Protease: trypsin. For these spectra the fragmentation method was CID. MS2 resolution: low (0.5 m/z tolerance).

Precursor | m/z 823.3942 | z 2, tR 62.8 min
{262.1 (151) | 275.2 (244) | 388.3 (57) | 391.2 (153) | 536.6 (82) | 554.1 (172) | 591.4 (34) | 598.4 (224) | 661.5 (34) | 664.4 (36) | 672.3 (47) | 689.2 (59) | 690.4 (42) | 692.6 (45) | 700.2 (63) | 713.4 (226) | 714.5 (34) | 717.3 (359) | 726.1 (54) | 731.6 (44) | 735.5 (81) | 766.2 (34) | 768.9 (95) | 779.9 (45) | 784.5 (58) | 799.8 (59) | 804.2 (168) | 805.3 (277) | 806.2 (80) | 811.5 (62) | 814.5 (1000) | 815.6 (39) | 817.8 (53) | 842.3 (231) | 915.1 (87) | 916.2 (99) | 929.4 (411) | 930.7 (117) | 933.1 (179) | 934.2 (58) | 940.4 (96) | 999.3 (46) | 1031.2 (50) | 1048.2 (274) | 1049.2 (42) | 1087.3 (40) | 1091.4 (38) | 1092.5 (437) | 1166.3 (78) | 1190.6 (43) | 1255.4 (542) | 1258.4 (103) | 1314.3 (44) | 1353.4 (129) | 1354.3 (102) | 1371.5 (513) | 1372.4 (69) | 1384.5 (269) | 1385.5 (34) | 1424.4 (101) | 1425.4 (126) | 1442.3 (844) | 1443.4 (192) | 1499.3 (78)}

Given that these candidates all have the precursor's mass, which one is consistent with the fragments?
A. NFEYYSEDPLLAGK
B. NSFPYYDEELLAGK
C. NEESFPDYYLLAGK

A
The b and y ion matches total 22 for A, 7 for B and 8 for C.

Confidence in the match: confident
Assignments: b2 = 262.1; y3 = 275.2; y4 = 388.3; b3 = 391.2; b4 = 554.1; y6 = 598.4; a5 = 689.2; y12^2 = 692.6; b5-NH3 = 700.2; y7 = 713.4; y7 isotope = 714.5; b5 = 717.3; y13^2 = 766.2; b6 = 804.2; prec-H2O^2 = 814.5; y8 = 842.3; b7-H2O = 915.1; b7-NH3 = 916.2; y9 = 929.4; b7 = 933.1; b7 isotope = 934.2; b8-NH3 = 1031.2; b8 = 1048.2; b8 isotope = 1049.2; y10 = 1092.5; y11 = 1255.4; b10 = 1258.4; b11-H2O = 1353.4; b11-H2O isotope = 1354.3; b11 = 1371.5; b11 isotope = 1372.4; y12 = 1384.5; y12 isotope = 1385.5; b12-H2O = 1424.4; b12-NH3 = 1425.4; b12 = 1442.3; b12 isotope = 1443.4